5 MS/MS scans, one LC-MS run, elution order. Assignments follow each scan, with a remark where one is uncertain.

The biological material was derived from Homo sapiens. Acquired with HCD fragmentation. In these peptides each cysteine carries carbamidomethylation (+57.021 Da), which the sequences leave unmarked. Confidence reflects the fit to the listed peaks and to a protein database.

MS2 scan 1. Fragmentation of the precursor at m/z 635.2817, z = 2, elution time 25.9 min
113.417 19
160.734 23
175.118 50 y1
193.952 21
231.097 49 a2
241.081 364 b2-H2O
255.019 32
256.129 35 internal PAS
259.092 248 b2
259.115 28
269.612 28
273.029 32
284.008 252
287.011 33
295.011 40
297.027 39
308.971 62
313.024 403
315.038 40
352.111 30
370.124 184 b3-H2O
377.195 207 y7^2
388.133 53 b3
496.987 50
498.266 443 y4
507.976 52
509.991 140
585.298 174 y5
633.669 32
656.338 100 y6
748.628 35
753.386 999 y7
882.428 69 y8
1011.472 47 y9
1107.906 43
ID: EEEEPASPPER
Estimated confidence: 99%

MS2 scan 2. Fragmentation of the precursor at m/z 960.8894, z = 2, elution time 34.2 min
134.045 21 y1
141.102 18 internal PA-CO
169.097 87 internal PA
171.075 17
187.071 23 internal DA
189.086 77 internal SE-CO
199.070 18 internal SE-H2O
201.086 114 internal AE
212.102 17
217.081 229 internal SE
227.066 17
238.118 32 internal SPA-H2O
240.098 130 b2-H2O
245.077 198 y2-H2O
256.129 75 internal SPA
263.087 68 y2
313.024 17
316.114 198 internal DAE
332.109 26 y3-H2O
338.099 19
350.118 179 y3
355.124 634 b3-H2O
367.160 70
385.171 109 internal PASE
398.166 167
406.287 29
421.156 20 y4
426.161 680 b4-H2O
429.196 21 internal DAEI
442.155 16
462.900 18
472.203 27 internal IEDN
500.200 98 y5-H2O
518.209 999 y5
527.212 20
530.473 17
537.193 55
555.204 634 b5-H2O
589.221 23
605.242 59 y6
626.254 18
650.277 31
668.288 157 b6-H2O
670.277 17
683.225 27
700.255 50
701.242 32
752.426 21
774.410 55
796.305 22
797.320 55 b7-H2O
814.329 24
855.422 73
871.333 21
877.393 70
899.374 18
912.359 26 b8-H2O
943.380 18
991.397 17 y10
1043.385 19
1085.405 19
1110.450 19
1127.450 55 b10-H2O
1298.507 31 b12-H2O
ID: Q(+0.98)QDAEIEDNTNGSPASED
Estimated confidence: 50%
Not ruled out: QQDAEIEDNTNGSPASED at M+1 (35%)

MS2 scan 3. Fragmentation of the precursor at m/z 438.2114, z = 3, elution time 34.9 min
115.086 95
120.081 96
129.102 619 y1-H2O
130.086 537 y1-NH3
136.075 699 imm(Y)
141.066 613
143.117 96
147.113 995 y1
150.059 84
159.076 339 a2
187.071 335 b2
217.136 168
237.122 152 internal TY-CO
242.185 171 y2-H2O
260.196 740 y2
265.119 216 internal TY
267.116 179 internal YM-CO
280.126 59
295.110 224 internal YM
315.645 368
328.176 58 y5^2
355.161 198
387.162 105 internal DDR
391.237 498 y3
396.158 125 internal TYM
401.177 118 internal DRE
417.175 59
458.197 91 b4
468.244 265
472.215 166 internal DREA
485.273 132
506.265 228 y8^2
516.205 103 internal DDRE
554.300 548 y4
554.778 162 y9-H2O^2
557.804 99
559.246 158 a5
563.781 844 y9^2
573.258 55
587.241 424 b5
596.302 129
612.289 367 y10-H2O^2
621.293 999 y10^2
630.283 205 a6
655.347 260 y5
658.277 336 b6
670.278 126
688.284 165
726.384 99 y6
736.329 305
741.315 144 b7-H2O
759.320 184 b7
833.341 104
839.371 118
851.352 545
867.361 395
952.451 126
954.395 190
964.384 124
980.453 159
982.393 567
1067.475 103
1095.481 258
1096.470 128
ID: ADDREATYMLK
Estimated confidence: 99%

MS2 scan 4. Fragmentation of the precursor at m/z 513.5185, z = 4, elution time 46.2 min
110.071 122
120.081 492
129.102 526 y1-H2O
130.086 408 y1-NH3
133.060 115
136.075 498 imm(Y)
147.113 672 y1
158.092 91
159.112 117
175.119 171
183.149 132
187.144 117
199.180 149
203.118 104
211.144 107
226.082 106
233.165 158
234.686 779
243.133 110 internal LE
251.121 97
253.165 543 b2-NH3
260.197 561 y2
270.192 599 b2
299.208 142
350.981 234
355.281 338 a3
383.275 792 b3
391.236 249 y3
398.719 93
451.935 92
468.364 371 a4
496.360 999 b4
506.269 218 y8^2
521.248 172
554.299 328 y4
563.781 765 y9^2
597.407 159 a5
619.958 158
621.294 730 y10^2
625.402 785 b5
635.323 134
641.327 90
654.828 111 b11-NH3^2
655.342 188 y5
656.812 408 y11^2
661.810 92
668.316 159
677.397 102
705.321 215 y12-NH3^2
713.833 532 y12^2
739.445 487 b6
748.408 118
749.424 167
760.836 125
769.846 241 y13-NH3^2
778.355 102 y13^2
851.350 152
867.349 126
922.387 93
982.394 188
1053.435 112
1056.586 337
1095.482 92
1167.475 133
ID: LRLLENADDREATYMLK
Estimated confidence: 99%

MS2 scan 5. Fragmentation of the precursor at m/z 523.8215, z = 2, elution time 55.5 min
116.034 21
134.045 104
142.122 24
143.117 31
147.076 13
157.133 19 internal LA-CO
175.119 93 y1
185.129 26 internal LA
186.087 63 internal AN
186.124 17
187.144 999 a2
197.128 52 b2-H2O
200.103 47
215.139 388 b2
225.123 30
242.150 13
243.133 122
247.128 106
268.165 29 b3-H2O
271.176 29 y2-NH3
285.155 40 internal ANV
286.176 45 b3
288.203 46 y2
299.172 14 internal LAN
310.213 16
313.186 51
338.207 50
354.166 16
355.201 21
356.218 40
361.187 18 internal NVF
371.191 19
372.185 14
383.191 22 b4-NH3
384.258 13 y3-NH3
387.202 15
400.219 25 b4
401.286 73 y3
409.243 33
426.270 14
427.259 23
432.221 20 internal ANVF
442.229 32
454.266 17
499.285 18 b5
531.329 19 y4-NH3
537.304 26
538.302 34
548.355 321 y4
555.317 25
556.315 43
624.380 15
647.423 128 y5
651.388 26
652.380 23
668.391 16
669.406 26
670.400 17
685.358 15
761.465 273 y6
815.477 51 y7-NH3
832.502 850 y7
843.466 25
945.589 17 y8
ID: TLANVFILR
Estimated confidence: 99%